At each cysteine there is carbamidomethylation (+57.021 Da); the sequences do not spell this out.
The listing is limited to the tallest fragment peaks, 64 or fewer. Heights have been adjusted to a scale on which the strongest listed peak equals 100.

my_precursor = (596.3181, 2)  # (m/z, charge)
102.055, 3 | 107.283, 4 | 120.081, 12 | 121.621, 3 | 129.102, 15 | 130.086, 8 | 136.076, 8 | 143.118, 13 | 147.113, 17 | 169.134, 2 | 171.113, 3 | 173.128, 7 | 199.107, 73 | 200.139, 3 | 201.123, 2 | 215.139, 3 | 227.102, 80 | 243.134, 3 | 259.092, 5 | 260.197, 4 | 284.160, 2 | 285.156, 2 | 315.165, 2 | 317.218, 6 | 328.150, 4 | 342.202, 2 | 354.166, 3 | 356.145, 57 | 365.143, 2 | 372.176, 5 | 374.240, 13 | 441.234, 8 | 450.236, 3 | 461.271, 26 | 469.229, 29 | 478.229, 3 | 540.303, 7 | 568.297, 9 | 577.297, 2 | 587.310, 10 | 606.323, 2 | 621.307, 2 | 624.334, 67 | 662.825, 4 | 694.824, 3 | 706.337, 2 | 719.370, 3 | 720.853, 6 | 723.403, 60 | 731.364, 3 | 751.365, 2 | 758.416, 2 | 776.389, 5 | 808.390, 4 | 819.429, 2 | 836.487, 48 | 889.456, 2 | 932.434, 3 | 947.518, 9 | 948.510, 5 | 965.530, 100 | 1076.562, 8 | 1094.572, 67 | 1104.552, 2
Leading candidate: PEELVYSGGLK
Match probability: 99%
Also possible: none in contention
Molecular formula: C54H86N12O18 | Calculated monoisotopic mass: 1190.6183 Da | Share of listed intensity explained: 90% | Bonds covered: 10 of 10 | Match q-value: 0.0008 | Measured neutral mass: 1190.622 Da
Assignments: y1+ 147.113, y2+ 260.197, y3+ 317.218, y4+ 374.240, y5+ 461.271, y6+ 624.334, y7+ 723.403, y8+ 836.487, y9+ 965.530, y10+ 1094.572, b2+ 227.102, b3+ 356.145, b4+ 469.229, b5+ 568.297, b6+ 731.364, b9+ 932.434, y1-H2O+ 129.102, y1-NH3+ 130.086, y6-H2O+ 606.323, y9-H2O+ 947.518, y9-NH3+ 948.510, y10-H2O+ 1076.562, a2+ 199.107, a3+ 328.150, a4+ 441.234, a5+ 540.303, precursor-H2O++ 587.310, int GL-CO 143.118, int GL 171.113, int EL-CO 215.139, int EL 243.134, int EE 259.092, int SGGL 315.165, int ELV 342.202, int EEL-H2O 354.166, int YSGG 365.143, int EEL 372.176, Imm-E 102.055, Imm-Y 136.076

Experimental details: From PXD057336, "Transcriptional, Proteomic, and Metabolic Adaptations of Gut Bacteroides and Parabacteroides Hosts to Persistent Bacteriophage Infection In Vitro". The digesting enzyme was trypsin. Fragmentation: HCD; instrument: Orbitrap Exploris 480.